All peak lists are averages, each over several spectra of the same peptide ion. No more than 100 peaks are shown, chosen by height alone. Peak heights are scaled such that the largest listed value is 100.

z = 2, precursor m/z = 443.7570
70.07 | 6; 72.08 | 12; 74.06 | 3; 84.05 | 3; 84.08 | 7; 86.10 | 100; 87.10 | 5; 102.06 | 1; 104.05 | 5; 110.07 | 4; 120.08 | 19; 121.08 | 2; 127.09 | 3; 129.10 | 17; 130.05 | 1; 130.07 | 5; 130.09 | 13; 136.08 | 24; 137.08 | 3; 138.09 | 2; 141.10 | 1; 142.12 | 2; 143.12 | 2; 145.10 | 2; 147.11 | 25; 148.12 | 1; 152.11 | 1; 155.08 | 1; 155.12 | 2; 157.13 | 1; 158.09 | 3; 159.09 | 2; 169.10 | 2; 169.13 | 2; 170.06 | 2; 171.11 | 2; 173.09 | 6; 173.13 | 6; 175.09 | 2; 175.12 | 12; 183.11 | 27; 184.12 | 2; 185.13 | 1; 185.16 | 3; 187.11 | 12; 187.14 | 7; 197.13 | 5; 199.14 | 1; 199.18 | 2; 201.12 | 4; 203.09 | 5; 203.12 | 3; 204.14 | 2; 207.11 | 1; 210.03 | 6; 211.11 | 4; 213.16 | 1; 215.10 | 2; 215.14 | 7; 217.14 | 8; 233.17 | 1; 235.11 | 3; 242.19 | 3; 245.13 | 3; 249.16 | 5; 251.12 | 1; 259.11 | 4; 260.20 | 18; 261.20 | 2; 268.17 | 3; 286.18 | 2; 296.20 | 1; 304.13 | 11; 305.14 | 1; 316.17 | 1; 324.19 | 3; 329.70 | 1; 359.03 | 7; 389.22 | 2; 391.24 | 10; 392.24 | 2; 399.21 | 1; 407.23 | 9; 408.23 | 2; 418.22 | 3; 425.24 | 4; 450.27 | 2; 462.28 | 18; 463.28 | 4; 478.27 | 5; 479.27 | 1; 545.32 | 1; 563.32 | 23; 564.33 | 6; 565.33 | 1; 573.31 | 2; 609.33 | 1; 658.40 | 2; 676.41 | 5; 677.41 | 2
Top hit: Q(pyro)VLTAMIK
Confidence: 99%
Modified residues: cyclisation to pyroglutamate on Q1
Molecular formula: C40H71N9O11S
Explained intensity: 70%
Source protein: 2-methylcitrate dehydratase (prpD, P77243)
Order taken from the database: Q1-V2
Marked peaks: 72.08 (Imm-V); 74.06 (Imm-T); 84.05 (a(1)); 84.08 (Imm-K-NH3); 86.10 (Imm-L/I); 87.10 (Imm-L/I iso1); 104.05 (Imm-M); 129.10 (y(1)-H2O); 130.09 (y(1)-NH3); 145.10 (TA-CO internal); 147.11 (y(1)); 148.12 (y(1) iso1); 155.08 (TA-H2O internal); 173.09 (TA internal); 175.09 (AM-CO internal); 183.11 (a(2)); 184.12 (a(2) iso1); 185.16 (VL-CO internal); 187.14 (LT-CO internal); 197.13 (LT-H2O internal); 203.09 (AM internal); 211.11 (b(2)); 213.16 (VL internal); 215.14 (LT internal); 217.14 (MI-CO internal); 242.19 (y(2)-H2O); 245.13 (MI internal); 260.20 (y(2)); 261.20 (y(2) iso1); 268.17 (LTA-H2O internal); 286.18 (LTA internal); 296.20 (a(3)); 304.13 (TAM internal); 305.14 (TAM internal iso1); 316.17 (AMI internal); 324.19 (b(3)); 329.70 (y(6)-H2O^2+); 391.24 (y(3)); 392.24 (y(3) iso1); 407.23 (b(4)-H2O); 408.23 (b(4)-H2O iso1); 425.24 (b(4)); 462.28 (y(4)); 463.28 (y(4) iso1); 478.27 (b(5)-H2O); 479.27 (b(5)-H2O iso1); 545.32 (y(5)-H2O); 563.32 (y(5)); 564.33 (y(5) iso1); 565.33 (y(5) iso2); 658.40 (y(6)-H2O); 676.41 (y(6)); 677.41 (y(6) iso1)

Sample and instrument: The sample derives from Escherichia coli. Fragmentation was done with HCD.